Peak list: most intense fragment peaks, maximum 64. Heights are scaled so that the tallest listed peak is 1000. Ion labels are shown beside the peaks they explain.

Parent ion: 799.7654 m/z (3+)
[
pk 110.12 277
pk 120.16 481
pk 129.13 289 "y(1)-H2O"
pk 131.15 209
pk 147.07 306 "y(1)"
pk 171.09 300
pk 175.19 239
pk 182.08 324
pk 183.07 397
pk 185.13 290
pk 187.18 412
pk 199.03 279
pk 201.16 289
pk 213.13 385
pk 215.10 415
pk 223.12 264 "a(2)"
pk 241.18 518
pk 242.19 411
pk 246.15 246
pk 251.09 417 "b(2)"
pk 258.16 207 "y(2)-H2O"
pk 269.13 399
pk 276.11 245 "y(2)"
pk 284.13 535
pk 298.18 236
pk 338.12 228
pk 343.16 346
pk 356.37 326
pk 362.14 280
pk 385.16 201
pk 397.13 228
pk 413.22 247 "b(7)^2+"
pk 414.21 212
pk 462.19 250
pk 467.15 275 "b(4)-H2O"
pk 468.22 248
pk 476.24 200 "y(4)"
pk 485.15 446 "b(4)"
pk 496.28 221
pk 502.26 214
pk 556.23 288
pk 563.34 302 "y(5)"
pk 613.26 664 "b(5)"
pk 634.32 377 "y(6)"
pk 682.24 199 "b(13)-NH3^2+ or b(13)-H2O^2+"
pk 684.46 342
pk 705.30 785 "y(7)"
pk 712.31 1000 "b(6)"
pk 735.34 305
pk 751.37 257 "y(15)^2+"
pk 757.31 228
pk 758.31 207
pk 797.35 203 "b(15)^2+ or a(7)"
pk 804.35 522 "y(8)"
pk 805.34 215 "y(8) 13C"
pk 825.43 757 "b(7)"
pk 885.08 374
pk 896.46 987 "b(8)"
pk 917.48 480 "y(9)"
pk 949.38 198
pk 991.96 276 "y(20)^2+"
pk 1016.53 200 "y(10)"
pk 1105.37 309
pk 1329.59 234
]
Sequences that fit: {"HIYAQVIAPNGSEVLVAASTVEK via the M+1 peak": "high, 90%"}
PTMs: none
Intensity explained: 46%
Observed mass: 2396.274 Da (M+1 peak)

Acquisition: Material from Salmonella phage SPN3US was analysed. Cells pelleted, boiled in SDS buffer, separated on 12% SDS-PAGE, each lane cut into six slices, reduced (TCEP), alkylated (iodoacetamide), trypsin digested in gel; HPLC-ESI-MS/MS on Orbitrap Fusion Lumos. Sample conditions: material: cells; medium: M9CA medium with glucose. Digest: trypsin. The peptides were measured on Orbitrap Fusion Lumos. MS2 resolution: low (0.5 m/z tolerance).